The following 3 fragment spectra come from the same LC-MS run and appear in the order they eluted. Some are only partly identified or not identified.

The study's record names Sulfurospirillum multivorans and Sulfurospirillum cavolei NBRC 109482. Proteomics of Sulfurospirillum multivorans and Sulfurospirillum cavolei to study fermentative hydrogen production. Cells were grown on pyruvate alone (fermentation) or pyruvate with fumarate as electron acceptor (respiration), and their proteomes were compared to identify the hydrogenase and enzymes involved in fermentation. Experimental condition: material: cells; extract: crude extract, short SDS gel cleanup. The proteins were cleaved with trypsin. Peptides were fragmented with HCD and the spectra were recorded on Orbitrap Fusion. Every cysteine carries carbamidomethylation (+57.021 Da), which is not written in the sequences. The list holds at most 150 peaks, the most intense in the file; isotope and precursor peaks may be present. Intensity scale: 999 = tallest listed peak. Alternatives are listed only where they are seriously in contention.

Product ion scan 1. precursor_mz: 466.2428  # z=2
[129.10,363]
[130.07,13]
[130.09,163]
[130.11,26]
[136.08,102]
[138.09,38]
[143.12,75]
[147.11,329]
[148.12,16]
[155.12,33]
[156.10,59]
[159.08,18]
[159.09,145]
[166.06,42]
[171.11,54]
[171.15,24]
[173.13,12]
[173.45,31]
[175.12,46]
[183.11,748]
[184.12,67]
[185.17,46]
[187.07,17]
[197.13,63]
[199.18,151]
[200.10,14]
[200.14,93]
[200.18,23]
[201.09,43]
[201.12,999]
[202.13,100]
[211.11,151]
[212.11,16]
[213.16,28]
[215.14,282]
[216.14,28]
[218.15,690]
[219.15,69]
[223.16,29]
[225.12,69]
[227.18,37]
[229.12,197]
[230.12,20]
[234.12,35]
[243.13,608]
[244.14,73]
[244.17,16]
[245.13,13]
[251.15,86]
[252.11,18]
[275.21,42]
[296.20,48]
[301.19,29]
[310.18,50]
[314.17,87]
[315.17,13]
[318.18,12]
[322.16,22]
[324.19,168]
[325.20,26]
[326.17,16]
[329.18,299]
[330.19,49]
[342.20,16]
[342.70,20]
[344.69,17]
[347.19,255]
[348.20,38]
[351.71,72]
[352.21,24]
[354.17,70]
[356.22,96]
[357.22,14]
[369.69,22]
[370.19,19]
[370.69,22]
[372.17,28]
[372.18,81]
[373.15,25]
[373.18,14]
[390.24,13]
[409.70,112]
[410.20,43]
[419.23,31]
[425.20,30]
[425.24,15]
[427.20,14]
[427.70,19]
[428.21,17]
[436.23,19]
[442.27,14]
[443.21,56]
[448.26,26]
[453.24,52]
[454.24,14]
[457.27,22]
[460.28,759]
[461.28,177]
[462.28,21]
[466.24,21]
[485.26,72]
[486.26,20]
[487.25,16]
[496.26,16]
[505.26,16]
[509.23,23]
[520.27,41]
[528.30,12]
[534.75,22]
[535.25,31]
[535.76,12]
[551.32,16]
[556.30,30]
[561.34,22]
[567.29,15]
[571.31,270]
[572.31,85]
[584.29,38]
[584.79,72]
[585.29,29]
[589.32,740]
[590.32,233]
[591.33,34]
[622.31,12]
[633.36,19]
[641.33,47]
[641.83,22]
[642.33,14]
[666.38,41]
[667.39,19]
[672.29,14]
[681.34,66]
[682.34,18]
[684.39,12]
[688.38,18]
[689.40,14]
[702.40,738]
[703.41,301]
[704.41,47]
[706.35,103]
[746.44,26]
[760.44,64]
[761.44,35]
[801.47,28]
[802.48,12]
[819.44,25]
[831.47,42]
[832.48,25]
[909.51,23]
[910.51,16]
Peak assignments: -
Likeliest peptide: unknown
Part of the spectrum fits: VAAQIFGPK, 2+, precursor 465.77. Ions: y1 147.11, b2 171.11, y2 244.17, y3 301.19, y4 448.26, y5 561.34, y7 760.44, y8 831.47

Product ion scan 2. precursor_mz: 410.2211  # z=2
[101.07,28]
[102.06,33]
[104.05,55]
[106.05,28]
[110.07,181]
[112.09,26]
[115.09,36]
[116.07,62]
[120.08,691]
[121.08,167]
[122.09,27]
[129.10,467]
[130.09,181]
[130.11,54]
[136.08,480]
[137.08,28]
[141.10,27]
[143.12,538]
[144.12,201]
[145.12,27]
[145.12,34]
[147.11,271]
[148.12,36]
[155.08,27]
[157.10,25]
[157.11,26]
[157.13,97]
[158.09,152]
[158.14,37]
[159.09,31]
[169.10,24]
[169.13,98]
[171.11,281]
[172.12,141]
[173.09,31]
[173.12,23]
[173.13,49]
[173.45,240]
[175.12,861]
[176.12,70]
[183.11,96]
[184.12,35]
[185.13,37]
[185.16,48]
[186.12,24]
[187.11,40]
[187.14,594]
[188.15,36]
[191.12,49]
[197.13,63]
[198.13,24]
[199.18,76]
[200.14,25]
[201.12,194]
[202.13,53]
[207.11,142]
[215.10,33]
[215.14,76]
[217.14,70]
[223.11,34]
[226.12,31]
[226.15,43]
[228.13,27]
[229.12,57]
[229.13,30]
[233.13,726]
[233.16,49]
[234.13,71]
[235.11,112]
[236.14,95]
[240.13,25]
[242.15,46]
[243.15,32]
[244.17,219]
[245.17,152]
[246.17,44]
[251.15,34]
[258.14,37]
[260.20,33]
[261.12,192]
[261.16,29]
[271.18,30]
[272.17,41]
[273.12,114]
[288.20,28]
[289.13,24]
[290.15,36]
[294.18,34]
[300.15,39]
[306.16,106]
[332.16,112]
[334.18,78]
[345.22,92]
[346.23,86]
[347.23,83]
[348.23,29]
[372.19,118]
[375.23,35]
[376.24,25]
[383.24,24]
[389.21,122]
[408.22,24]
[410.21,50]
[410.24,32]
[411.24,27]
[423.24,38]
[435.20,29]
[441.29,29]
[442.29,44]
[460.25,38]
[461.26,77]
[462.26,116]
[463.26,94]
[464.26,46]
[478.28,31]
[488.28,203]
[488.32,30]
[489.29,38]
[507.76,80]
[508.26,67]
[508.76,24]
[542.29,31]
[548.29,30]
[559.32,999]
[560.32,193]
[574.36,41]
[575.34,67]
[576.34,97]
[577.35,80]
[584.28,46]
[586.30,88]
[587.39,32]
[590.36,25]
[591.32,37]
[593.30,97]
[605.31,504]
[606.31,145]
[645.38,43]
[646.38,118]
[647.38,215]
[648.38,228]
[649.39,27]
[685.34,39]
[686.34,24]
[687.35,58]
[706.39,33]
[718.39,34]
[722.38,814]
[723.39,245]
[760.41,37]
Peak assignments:
ion	m/z
E immonium	102.06
M immonium	104.05
R-NH3 immonium	112.09
y1-H2O	157.11
y1-NH3	158.09
y1	175.12
y1 isotope	176.12
a2	187.14
a2 isotope	188.15
b2-H2O	197.13
b2	215.14
a3	244.17
y2-NH3	289.13
y2	306.16
y3	435.20
y4	548.29
y5	605.31
y5 isotope	606.31
y6	718.39
Likeliest peptide: TLGLEMR, probable, 90%
Calculated monoisotopic mass: 818.4320 Da
Mass error: -5.3 ppm
Explained intensity: 19%

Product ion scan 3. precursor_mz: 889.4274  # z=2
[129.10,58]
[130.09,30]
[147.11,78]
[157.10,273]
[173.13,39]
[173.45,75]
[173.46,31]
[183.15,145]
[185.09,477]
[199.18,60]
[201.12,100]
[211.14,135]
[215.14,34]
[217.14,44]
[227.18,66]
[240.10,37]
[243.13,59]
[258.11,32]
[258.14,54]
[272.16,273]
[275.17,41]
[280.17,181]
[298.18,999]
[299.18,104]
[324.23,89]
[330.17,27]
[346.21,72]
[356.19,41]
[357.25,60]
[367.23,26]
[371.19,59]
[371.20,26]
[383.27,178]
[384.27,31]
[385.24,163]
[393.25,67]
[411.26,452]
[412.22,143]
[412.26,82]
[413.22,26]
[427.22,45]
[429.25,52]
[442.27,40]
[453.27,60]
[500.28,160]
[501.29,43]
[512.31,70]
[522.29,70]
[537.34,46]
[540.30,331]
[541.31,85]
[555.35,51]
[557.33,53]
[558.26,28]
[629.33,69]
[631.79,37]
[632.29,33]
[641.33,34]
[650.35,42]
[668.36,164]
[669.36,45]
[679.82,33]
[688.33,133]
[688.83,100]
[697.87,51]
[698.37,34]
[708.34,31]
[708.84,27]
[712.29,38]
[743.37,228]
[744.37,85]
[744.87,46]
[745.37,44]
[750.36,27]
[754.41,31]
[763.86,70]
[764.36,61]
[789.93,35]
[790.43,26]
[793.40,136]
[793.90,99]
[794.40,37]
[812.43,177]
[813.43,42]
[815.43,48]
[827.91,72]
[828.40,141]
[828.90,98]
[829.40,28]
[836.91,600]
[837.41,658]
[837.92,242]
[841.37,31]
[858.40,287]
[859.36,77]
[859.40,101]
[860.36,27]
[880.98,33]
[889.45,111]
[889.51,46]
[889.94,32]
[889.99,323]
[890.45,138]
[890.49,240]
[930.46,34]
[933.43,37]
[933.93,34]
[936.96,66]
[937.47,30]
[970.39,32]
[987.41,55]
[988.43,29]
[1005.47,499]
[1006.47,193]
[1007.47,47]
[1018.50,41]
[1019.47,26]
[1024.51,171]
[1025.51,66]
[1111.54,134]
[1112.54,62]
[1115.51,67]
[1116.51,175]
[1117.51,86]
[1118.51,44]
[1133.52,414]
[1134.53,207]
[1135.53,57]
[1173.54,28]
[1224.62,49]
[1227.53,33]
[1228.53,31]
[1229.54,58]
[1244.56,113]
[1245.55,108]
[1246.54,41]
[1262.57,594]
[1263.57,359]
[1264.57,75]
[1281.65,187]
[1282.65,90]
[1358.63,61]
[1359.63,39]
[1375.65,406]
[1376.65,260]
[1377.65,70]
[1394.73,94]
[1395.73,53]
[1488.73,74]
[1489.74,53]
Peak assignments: -
Likeliest peptide: no peptide assigned